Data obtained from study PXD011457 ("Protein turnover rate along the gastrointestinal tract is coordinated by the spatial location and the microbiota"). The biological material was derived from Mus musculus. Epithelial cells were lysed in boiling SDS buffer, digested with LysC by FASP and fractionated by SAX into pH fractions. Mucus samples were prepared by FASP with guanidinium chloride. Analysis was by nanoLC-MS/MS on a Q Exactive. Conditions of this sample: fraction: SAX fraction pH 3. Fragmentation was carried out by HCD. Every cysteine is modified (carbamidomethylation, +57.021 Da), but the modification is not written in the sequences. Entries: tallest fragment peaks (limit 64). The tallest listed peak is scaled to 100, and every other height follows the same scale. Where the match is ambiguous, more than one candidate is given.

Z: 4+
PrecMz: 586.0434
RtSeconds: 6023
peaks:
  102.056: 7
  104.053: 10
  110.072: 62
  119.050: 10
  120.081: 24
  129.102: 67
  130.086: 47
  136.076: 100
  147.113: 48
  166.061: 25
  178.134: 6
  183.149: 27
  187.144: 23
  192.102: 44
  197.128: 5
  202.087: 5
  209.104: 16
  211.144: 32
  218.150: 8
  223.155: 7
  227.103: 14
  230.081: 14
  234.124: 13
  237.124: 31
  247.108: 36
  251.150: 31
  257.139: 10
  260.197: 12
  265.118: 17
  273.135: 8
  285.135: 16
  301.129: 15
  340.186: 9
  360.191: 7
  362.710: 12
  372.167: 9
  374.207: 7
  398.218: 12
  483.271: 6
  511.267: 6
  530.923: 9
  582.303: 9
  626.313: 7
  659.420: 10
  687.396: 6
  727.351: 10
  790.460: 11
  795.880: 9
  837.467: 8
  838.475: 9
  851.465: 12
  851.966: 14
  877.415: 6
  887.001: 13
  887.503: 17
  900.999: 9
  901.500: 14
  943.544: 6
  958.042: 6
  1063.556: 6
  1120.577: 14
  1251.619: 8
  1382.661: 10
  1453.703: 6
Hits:
1) YTLPLYHAMMGGSEMARTLAK (prob. 0.99)
Mods: none
Chemical formula: C103H165N27O29S3
Theoretical neutral mass: 2340.1429 Da
Share of listed intensity explained: 63%
Protein: Aminopeptidase B (Rnpep, Q8VCT3)
Organism: Mus musculus
Measured neutral mass: 2340.144 Da
Residues whose order the peaks leave open: Y1-T2, L3-L5, G12-E14, A16-L19
Assigned peaks:
- y1 +K, 147.113
- y2 +A, 218.150
- y6, 659.420
- y7 +M, 790.460
- y10 +GSE, 1063.556
- y11 +G, 1120.577
- y12 +M, 1251.619
- y12(2+), 626.313
- y13 +M, 1382.661
- y14 +A, 1453.703
- y14(2+), 727.351
- y15(2+) +H, 795.880
- y15(3+), 530.923
- y16(2+) +Y, 877.415
- b2 +YT, 265.118
- y1-H2O, 129.102
- y1-NH3, 130.086
- y8-H2O, 901.500
- b2-H2O, 247.108
- b3-H2O, 360.191
- a2, 237.124
- internal-LP-CO, 183.149
- internal-HA, 209.104
- internal-LP, 211.144
- internal-YH-CO, 273.135
- internal-YH, 301.129
- internal-YHA, 372.167
- internal-PLY, 374.207
- internal-PLYH, 511.267
- internal-PLYHA, 582.303
- imm(E), 102.056
- imm(M), 104.053
- imm(H), 110.072
- imm(Y), 136.076